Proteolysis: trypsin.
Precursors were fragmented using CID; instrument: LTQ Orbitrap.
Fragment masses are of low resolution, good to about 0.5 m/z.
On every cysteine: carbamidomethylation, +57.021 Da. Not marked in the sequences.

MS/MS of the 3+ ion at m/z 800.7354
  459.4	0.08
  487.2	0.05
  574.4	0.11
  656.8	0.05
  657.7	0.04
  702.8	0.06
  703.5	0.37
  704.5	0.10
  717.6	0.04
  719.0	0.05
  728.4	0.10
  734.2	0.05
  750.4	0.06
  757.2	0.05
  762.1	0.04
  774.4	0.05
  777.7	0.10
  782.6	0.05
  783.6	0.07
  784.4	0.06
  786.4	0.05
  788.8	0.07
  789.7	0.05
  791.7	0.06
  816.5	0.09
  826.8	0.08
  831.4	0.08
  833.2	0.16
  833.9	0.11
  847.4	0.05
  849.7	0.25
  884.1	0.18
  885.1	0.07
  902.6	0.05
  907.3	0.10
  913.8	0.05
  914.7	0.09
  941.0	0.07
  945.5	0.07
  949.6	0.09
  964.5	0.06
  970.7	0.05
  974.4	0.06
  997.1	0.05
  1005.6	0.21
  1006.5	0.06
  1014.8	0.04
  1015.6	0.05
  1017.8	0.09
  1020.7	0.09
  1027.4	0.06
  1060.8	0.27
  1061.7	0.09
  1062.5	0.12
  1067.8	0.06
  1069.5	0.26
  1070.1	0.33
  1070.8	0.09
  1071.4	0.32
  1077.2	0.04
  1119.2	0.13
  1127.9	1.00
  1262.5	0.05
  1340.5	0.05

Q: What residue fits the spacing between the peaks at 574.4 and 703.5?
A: The gap equals 129.1 and corresponds to glutamate (E), which has a residue mass of 129.0.

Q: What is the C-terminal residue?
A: The residue is lysine (K).

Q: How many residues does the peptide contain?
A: Number of residues: 20.

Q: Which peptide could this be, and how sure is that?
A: YVEELNVDKSYDEIESNIIK (0.99)

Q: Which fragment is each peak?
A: 487.2 y4 | 574.4 y5 | 703.5 y6 | 816.5 y7 | 777.7 y13 2+ | 826.8 y14 2+ | 884.1 y15 2+ | 1069.5 y18 2+ | 847.4 b7 | 728.4 b12 2+ | 849.7 b14 2+ | 1014.8 b17 2+ | 1071.4 b18 2+ | 1127.9 b19 2+ | 1060.8 y9 or y18-H2O 2+ | 704.5 y6 isotope

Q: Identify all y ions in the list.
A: y4, y5, y6, y7, y13, y14, y15 and y18.

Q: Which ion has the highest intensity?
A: That peak, m/z 1127.9, is b19 2+: the first 19 residues (YVEELNVDKSYDEIESNII), charge 2+.

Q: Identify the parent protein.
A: V-type ATP synthase alpha chain (ntpA, A0A136WD36, Anaerotignum neopropionicum), residues 559 to 578.